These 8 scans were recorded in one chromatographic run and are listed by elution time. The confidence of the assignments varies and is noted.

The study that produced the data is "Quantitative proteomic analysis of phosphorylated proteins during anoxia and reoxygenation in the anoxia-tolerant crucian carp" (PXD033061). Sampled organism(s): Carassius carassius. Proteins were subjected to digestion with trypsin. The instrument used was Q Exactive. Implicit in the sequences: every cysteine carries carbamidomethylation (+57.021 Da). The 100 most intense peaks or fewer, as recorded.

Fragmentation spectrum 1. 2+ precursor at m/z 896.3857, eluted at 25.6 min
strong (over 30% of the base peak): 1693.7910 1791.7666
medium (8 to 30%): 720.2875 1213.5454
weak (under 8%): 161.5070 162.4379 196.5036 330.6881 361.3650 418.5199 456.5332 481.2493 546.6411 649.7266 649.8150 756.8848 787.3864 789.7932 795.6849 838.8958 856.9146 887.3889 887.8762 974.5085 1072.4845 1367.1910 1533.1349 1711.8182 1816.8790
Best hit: SPARS[Phospho]PAPLDQPCCR
Estimated probability: 40%
Other candidates: S[Phospho]PARSPAPLDQPCCR (20%)
Fragment ions, assuming the first: 481.2493 b5-H3PO4, 720.2875 y5, 887.3889 precursor-H2O++, 887.8762 precursor-NH3++, 974.5085 b10-H3PO4, 1072.4845 b10, 1213.5454 y10, 1791.7666 precursor

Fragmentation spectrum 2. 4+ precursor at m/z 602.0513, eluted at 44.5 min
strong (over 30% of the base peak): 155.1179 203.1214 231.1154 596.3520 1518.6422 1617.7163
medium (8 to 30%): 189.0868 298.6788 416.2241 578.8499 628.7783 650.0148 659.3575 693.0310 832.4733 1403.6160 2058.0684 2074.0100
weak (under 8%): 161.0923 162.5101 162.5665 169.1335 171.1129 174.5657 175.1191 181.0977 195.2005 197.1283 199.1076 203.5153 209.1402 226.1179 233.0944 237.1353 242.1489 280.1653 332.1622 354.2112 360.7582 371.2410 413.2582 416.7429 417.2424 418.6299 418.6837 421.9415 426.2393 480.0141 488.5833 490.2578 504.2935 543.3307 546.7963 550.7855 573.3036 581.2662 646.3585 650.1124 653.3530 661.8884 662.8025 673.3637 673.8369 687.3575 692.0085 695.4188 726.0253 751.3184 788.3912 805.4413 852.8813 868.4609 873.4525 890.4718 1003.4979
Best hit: VMTPVTS[Phospho]GKTS[Phospho]PVKHVPQPVR
Estimated probability: 35%
Other candidates: VMTPVT[Phospho]SGKTS[Phospho]PVKHVPQPVR (30%); VMTPVTSGKT[Phospho]S[Phospho]PVKHVPQPVR (10%); VMTPVTS[Phospho]GKT[Phospho]SPVKHVPQPVR (10%)
Fragment ions, assuming the first: 175.1191 y1, 203.1214 a2, 231.1154 b2, 298.6788 y5++, 332.1622 b3, 354.2112 y3-NH3, 371.2410 y3, 416.7429 y7++, 578.8499 y10++, 596.3520 y5, 653.3530 y11-H2O++, 692.0085 y18+++, 695.4188 y6, 805.4413 y14++, 832.4733 y7, 890.4718 y16-H3PO4++, 2074.0100 y18

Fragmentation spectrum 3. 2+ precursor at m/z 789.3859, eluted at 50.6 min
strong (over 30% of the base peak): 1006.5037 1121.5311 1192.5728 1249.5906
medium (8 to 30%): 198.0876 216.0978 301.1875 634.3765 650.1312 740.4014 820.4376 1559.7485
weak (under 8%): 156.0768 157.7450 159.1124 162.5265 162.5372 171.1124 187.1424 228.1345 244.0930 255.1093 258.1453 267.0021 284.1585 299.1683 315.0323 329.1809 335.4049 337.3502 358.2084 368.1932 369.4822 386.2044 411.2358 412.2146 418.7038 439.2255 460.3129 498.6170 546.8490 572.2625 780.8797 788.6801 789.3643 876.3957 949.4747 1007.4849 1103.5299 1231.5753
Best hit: ASGLGADGEDASSTLVK
Estimated probability: 99%
Fragment ions: 171.1124 int GL, 198.0876 b3-H2O, 216.0978 b3, 228.1345 int GLG, 244.0930 int GAD, 258.1453 int SGL, 301.1875 a4, 329.1809 b4, 358.2084 a5, 368.1932 b5-H2O, 386.2044 b5, 439.2255 b6-H2O, 460.3129 y4, 572.2625 b7, 634.3765 y6, 780.8797 precursor-NH3++, 820.4376 y8, 949.4747 y9, 1006.5037 y10, 1103.5299 y11-H2O, 1121.5311 y11, 1192.5728 y12, 1231.5753 y13-H2O, 1249.5906 y13

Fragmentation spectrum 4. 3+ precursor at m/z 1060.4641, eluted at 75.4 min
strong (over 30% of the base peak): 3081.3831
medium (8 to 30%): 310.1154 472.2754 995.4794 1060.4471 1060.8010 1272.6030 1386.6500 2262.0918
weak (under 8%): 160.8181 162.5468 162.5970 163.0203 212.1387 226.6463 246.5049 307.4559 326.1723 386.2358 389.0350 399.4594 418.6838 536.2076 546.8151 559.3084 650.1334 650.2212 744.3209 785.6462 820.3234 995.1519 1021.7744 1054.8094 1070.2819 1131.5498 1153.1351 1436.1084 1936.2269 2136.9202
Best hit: KT[Phospho]PEGSAS[Phospho]PVQGQHGATNPELENMSPLDK
Estimated probability: 65%
Other candidates: KT[Phospho]PEGS[Phospho]ASPVQGQHGATNPELENMSPLDK (20%)
Fragment ions, assuming the first: 212.1387 b2-H3PO4, 310.1154 b2, 326.1723 int PLD, 472.2754 y4, 536.2076 b4, 559.3084 y5, 820.3234 b8-H3PO4, 1131.5498 y21++, 1272.6030 y11, 1386.6500 y12, 2262.0918 y21

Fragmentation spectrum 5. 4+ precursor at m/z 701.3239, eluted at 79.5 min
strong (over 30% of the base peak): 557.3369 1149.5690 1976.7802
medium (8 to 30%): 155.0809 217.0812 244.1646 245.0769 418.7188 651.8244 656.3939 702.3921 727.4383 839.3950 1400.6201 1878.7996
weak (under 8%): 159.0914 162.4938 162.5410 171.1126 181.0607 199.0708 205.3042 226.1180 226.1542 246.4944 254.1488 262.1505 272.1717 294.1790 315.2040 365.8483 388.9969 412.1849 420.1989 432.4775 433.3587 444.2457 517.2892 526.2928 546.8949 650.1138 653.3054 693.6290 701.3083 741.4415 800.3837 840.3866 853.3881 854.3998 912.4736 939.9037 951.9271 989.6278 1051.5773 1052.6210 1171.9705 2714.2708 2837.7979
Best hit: DEEGS[Phospho]PERAPNTHFSNAGVAVLEAPK
Estimated probability: 60%
Other candidates: DEEGSPERAPNTHFS[Phospho]NAGVAVLEAPK (20%); DEEGSPERAPNT[Phospho]HFSNAGVAVLEAPK (10%)
Fragment ions, assuming the first: 217.0812 a2, 226.1542 y2-H2O, 244.1646 y2, 245.0769 b2, 315.2040 y3, 444.2457 y4, 526.2928 y11-NH3++, 557.3369 y5, 656.3939 y6, 727.4383 y7, 939.9037 b18-H3PO4++, 1051.5773 y11-NH3, 1878.7996 b18-H3PO4, 1976.7802 b18

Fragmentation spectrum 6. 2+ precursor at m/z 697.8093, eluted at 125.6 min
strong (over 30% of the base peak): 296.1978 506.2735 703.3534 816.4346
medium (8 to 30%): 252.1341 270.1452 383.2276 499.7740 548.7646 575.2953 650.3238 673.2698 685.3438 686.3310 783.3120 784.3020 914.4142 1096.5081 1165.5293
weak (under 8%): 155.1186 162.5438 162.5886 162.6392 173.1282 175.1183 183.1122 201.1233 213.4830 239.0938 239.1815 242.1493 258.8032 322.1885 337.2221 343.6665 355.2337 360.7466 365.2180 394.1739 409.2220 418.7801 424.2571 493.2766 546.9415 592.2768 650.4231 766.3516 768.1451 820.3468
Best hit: ISS[Phospho]LLQS[Phospho]PSFR
Estimated probability: 98%
Fragment ions: 173.1282 a2, 175.1183 y1, 183.1122 b2-H2O, 201.1233 b2, 242.1493 int LQ, 270.1452 b3-H3PO4, 322.1885 y2, 355.2337 int LLQ, 383.2276 b4-H3PO4, 394.1739 int S[Phospho]LL, 409.2220 y3, 506.2735 y4, 548.7646 y9-H3PO4++, 575.2953 y5-H3PO4, 592.2768 y10-H3PO4++, 673.2698 y5, 703.3534 y6-H3PO4, 783.3120 y6-H2O, 784.3020 y6-NH3, 816.4346 y7-H3PO4, 914.4142 y7, 1096.5081 y9-H3PO4

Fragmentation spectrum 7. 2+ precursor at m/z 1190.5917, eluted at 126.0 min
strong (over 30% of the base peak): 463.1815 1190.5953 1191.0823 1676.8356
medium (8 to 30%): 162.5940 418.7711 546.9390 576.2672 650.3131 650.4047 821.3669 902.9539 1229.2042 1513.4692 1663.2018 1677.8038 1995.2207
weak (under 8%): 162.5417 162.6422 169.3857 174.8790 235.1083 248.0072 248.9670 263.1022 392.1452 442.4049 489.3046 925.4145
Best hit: DFEALKAEETAEVDETLLQTK
Estimated probability: 90%
Fragment ions: 235.1083 a2, 263.1022 b2, 392.1452 b3, 463.1815 b4, 489.3046 y4, 576.2672 b5, 902.9539 y16++, 1190.5953 precursor++, 1676.8356 y15

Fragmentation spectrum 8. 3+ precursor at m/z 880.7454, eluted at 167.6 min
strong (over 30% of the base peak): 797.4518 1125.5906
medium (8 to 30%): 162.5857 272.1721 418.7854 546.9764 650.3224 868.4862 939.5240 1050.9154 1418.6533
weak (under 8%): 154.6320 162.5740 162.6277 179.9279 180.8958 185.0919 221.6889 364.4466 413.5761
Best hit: S[Phospho]SSSEIS[Phospho]PPALSVIGEAAPVSLEPR
Estimated probability: 10%
Other candidates: SSSSEIS[Phospho]PPALS[Phospho]VIGEAAPVSLEPR (10%); SS[Phospho]SSEIS[Phospho]PPALSVIGEAAPVSLEPR (5%); SSS[Phospho]SEIS[Phospho]PPALSVIGEAAPVSLEPR (5%)
Fragment ions, assuming the first: 272.1721 y2, 797.4518 y7, 868.4862 y8, 939.5240 y9, 1125.5906 y11